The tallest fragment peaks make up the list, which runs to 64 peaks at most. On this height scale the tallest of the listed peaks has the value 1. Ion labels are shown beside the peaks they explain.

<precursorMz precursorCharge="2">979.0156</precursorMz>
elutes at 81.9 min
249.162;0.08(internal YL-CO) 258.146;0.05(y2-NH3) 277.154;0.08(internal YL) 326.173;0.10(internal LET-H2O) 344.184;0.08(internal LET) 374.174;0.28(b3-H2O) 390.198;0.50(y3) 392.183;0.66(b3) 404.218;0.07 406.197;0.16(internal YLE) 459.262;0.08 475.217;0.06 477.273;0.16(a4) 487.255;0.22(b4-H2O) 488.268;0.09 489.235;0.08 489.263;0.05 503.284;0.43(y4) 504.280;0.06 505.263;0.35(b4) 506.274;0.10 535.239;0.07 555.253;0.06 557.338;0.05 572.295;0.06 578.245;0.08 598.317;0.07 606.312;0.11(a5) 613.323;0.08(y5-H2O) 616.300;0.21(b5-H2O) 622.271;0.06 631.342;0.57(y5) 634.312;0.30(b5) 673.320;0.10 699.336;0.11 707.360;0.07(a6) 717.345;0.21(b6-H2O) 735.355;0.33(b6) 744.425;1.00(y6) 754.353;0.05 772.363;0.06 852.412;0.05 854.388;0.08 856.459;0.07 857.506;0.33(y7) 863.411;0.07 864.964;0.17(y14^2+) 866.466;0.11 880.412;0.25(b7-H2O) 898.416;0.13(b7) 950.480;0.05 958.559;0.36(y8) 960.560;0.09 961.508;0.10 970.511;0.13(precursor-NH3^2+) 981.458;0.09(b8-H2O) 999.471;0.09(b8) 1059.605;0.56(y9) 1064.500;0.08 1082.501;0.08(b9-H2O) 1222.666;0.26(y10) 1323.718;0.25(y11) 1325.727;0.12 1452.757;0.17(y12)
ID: EVYLETYTTILQIDQK 99%
PTMs: none | Mass error: +3.8 ppm | Share of listed intensity explained: 80% | Bonds covered: 12 of 15 | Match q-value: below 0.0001 | Residues the ladder does not order: E1-V2, D14-K16

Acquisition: The sample is from Adineta vaga. Experimental condition: material: whole animal soluble protein extract. Proteolysis was carried out with trypsin. Measured on timsTOF Pro.